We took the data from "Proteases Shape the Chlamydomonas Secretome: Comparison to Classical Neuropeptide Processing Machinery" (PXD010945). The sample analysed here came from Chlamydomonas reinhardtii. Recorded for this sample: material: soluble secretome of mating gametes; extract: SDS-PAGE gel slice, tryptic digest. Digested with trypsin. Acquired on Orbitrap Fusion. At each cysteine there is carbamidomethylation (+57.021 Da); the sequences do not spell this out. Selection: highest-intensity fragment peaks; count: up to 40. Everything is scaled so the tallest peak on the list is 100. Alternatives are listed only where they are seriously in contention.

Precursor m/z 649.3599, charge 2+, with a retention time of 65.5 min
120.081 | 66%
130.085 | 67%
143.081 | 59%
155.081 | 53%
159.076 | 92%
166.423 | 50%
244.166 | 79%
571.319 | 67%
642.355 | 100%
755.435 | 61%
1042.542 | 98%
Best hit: AALDATLAGQAAPK
Conf.: 90%
Elemental formula: C56H96N16O19; Precursor error: +1.1 ppm; Share of listed intensity explained: 67%; Organism: Chlamydomonas reinhardtii
Assigned peaks:
642.355 → y7
1042.542 → y11
244.166 → y2
130.085 → y1-NH3
571.319 → y6
755.435 → y8
143.081 → b2